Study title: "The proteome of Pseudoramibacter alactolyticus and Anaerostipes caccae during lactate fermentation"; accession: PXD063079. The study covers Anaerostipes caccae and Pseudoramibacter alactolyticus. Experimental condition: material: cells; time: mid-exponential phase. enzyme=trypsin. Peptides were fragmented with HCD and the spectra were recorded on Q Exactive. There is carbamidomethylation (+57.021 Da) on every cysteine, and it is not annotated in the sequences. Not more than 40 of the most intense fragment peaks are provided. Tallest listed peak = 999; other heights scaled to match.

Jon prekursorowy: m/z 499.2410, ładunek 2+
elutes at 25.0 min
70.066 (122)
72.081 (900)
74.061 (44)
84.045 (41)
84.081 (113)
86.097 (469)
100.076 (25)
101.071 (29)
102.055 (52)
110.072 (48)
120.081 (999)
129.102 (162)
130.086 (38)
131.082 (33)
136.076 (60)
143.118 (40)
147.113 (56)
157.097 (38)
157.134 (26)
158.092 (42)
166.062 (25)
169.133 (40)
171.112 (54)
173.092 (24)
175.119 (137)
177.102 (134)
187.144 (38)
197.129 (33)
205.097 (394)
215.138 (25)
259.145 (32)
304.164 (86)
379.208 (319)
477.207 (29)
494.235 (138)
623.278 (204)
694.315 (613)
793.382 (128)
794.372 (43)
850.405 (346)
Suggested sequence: FGVAEDGFR, confident
Mods: none
Chemical formula: C45H64N12O14
Error: +1.0 ppm
Intensity explained: 79%
Cleavages seen: 7 of 8
Species: Pseudoramibacter alactolyticus
Measured neutral mass: 996.467 Da
Residues whose order the peaks leave open: G7-F8
Peak labels:
* 72.081 = imm V
* 84.045 = imm E-H2O
* 102.055 = imm E
* 120.081 = imm F
* 129.102 = int. GV-CO
* 143.118 = int. VA-CO
* 157.097 = int. GV
* 158.092 = y1-NH3
* 171.112 = int. VA
* 175.119 = y1
* 177.102 = a2
* 205.097 = b2
* 304.164 = b3
* 379.208 = y3
* 477.207 = y4-NH3
* 494.235 = y4
* 623.278 = y5
* 694.315 = y6
* 793.382 = y7
* 850.405 = y8